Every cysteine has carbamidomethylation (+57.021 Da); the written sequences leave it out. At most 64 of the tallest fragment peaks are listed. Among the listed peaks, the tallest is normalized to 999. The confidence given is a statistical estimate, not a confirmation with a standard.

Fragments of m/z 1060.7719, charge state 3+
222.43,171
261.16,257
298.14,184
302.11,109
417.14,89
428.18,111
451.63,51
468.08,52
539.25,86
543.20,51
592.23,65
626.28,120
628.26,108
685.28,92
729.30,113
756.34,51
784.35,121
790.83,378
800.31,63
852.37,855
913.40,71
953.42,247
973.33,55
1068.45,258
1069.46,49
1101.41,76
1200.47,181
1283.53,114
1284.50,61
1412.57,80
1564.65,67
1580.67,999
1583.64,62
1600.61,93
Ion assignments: 261.16: y2, 539.25: y4, 626.28: y5, 852.37: y7, 953.42: y8, 1068.45: y9, 1283.53: y11, 1412.57: y12, 1580.67: y14, 790.83: y14²⁺, 302.11: b2, 417.14: b3, 1101.41: b9, 1200.47: b10, 298.14: internal PAE, 428.18: internal DPSQ, 592.23: internal PESYD, 628.26: internal PAESQD, 685.28: internal PSQDEQ
Peptide: DWDPSQDEQVEEAAPAESQDTPESYDNK
How sure: good
Formula: C132H190N34O58; Calculated monoisotopic mass: 3179.2963 Da; Precursor mass error: -0.8 ppm; Intensity explained: 80%; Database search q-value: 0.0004; Residues the ladder does not order: D1-W2, P4-Q9, E11-A14, P15-A16, S18-Q19, P22-E23, Y25-D26, N27-K28

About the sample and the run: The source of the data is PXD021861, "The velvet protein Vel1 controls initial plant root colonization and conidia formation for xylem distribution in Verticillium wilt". This sample is of Verticillium dahliae JR2 origin. enzyme=trypsin. Tandem mass spectra were obtained on Q Exactive HF. Peaks come from MaxQuant's processed lists, in which most multiply charged fragments are given as 1+.